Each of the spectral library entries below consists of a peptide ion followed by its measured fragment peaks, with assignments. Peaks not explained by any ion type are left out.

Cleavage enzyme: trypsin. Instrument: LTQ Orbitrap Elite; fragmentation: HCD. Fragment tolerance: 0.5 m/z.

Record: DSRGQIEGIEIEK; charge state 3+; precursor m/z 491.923
129.13	10	y1-H2O
130.13	10	y1-NH3
147.04	12	y1
258.24	19	y2-H2O
272.59	11	b5 2+
276.21	18	y2
389.28	23	y3
390.36	5	y3 13C
416.23	5	b4
500.33	10	y4-H2O
516.27	12	a5
518.31	27	y4
519.31	7	y4 13C
544.31	100	b5
545.28	27	b5 13C
631.41	8	y5
640.36	6	b6-NH3
657.37	46	b6
658.41	12	b6 13C
688.45	88	y6
689.43	31	y6 13C
786.40	10	b7
799.49	24	y7-H2O
800.47	10	y7-H2O 13C
817.49	39	y7
818.50	15	y7 13C
843.42	14	b8
844.41	5	b8 13C
Probability correct: 99%

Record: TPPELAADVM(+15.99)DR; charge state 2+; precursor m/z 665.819
171.12	64	a2
175.17	16	y1
199.15	40	b2
278.22	6	b3-H2O
296.18	5	b3
425.28	5	b4
437.32	7	y3
536.25	14	y4
538.23	5	b5
566.93	24	y10 2+
615.49	100	y11 2+
651.32	6	y5
656.56	9	p-H2O 2+
722.37	17	y6
793.41	23	y7
794.45	7	y7 13C
906.49	18	y8
907.47	8	y8 13C
1035.49	9	y9
1036.49	5	y9 13C
1132.57	67	y10
1133.56	32	y10 13C
Probability correct: 99%

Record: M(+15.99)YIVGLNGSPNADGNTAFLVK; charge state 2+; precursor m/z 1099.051
283.07	21	a2
311.11	54	b2
359.17	12	y3
424.26	100	b3
425.23	20	b3 13C
506.39	7	y4
523.37	9	b4
580.45	8	b5
623.91	9	y12 2+
836.44	10	a8
846.45	11	b8-H2O
849.43	23	y8
946.62	7	y9-H2O
1246.77	40	y12
1247.74	22	y12 13C
1390.86	13	y14
1504.76	19	y15
1505.85	12	y15 13C
1674.96	19	y17
1675.98	19	y17 13C
1773.98	10	y18
1774.96	10	y18 13C
Probability correct: 99%

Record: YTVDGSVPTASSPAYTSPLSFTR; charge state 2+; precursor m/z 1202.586
265.15	12	b2
423.28	5	y3
461.13	5	b4-H2O
479.23	5	b4
510.35	6	y4
605.26	15	b6-H2O
702.50	5	y6-H2O
704.41	13	b7-H2O
720.44	14	y6
807.38	16	y7
842.14	17	y16 2+
908.58	9	y8
1239.74	28	y11
1240.69	25	y11 13C
1326.71	16	y12
1327.74	14	y12 13C
1413.78	16	y13
1414.79	16	y13 13C
1484.87	10	y14
1485.90	4	y14 13C
1585.88	6	y15
1665.90	6	y16-NH3
1682.95	98	y16
1683.89	100	y16 13C
Probability correct: 99%

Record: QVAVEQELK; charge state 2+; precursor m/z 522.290
129.06	8	y1-H2O
147.11	6	y1
200.15	11	a2
210.18	4	b2-H2O
228.20	5	b2
260.17	5	y2
282.09	7	b3-NH3
299.20	7	b3
371.24	3	y3-H2O
389.27	5	y3
513.46	100	p-H2O 2+
517.32	6	y4
637.31	16	b6-H2O
638.31	17	b6-NH3
639.20	9	b6-NH3 13C
646.34	22	y5
647.37	5	y5 13C
745.42	8	y6
746.42	4	y6 13C
766.43	4	b7-H2O
798.36	4	y7-H2O
816.45	24	y7
817.47	7	y7 13C
915.54	4	y8
Probability correct: 99%

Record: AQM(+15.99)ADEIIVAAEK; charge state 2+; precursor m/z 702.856
147.05	26	y1
183.06	52	b2-NH3
200.15	88	b2
258.15	18	y2-H2O
347.23	66	y3 or b3
418.25	100	y4 or b4
517.28	48	y5
518.27	22	y5 13C
630.46	49	y6
631.46	15	y6 13C
743.52	39	y7
744.47	15	y7 13C
987.58	45	y9
1058.68	84	y10
1059.75	45	y10 13C
1205.68	39	y11
1206.61	30	y11 13C
Probability correct: 99%